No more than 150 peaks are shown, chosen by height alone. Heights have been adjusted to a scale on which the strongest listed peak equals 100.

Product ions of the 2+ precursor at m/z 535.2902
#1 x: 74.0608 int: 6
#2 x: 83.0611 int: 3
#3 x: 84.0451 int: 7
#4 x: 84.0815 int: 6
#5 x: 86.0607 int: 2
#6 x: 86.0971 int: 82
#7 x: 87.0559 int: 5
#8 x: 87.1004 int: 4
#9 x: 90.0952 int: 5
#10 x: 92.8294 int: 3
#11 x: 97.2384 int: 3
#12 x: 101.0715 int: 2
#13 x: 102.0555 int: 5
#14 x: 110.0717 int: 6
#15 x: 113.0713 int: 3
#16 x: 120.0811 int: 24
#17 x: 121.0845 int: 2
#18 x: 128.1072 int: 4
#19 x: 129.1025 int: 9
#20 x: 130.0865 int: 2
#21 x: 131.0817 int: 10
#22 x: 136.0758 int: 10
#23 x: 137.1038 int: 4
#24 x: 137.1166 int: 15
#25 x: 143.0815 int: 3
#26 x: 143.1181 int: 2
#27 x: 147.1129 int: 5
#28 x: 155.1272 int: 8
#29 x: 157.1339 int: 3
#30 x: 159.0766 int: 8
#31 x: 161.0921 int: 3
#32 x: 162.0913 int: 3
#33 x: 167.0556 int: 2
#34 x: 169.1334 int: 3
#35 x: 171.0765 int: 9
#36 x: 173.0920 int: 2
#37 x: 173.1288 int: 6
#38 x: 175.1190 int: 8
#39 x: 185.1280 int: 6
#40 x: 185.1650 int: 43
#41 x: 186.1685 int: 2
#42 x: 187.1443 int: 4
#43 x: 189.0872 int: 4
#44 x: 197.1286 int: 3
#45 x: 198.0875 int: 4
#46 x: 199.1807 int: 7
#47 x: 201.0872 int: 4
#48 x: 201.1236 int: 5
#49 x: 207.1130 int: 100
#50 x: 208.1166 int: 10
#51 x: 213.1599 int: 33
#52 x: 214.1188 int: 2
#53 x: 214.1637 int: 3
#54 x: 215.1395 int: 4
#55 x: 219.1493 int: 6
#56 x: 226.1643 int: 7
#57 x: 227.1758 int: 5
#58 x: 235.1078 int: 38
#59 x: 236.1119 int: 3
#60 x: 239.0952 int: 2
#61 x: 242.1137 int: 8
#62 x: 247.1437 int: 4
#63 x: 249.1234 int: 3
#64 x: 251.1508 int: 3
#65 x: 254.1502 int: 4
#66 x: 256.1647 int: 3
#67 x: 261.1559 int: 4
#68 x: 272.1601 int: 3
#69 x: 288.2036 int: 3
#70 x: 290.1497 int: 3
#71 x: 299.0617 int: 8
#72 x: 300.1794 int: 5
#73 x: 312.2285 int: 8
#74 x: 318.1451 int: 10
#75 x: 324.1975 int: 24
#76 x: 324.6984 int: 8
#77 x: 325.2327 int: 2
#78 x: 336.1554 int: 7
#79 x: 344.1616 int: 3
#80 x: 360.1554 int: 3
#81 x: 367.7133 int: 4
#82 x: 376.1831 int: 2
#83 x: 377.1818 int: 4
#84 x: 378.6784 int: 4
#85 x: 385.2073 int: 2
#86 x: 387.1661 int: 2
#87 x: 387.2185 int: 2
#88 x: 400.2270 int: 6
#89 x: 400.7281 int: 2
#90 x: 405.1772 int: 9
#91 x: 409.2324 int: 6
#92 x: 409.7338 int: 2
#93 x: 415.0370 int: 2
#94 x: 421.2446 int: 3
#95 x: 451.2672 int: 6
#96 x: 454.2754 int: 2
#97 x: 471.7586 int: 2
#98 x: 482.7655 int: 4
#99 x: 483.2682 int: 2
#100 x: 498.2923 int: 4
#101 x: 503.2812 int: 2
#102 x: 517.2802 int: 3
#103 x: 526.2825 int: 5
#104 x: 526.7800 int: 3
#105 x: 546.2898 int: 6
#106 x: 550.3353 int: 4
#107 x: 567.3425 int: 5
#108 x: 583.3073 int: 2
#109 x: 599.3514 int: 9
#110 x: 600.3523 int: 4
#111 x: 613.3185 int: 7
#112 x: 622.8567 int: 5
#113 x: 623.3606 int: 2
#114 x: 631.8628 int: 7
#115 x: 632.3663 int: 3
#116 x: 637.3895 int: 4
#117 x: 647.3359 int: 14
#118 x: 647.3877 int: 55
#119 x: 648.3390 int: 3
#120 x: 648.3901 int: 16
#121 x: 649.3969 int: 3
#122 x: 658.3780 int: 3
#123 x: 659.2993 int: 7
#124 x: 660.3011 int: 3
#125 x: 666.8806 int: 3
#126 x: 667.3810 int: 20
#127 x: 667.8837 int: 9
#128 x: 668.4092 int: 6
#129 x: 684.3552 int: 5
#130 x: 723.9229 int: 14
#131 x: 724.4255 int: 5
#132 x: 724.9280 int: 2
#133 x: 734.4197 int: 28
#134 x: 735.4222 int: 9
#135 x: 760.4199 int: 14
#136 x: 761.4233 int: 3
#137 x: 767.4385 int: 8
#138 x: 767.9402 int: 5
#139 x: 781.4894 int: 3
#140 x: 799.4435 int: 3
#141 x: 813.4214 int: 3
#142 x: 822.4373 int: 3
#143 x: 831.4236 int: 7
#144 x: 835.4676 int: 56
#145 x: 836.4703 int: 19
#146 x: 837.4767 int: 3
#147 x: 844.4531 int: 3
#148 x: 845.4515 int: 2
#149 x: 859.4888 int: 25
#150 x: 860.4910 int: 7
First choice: SFTSPVYLR - 0.99
Mods: none | Intensity explained: 50% | Organism: Drosophila melanogaster | Order taken from the database: S1-F2
Marked peaks:
- T immonium, 74.0608
- L/I immonium, 86.0971
- L/I immonium 13C, 87.1004
- F immonium, 120.0811
- F immonium 13C, 121.0845
- Y immonium, 136.0758
- int TS-CO, 161.0921
- int PV-CO, 169.1334
- int TS-H2O, 171.0765
- y1, 175.1190
- int TS, 189.0872
- int PV, 197.1286
- a2, 207.1130
- a2 13C, 208.1166
- b2, 235.1078
- b2 13C, 236.1119
- int FT, 249.1234
- y2, 288.2036
- b3-H2O, 318.1451
- y5 2+, 324.1975
- y5 2+ 13C, 324.6984
- b3, 336.1554
- y6 2+, 367.7133
- int TSPV, 385.2073
- b4-H2O, 405.1772
- y7-H2O 2+, 409.2324
- y7-H2O 2+ 13C, 409.7338
- y3, 451.2672
- y8-H2O 2+, 482.7655
- y8-H2O 2+ 13C, 483.2682
- precursor-H2O 2+, 526.2825
- precursor-H2O 2+ 13C, 526.7800
- y4, 550.3353
- y5, 647.3877
- y5 13C, 648.3901
- y5 13C2, 649.3969
- y6, 734.4197
- y6 13C, 735.4222
- y7, 835.4676
- y7 13C, 836.4703
- y7 13C2, 837.4767
Looks chimeric with: IHFM(ox)NPM(ox)VPGLAGGK (3+, m/z 534.27): y1 147.1129, b2 251.1508, y3 261.1559, y7 599.3514, b5 659.2993, y9 845.4515

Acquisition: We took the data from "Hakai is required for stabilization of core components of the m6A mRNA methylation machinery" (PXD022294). The biological material was derived from Drosophila melanogaster. Sample conditions: strain: S2R+; material: cells; silac mix: Hakai knockdown (heavy) vs lacZ control knockdown (light), forward. The protease used was trypsin. Setup: Q Exactive Plus, HCD.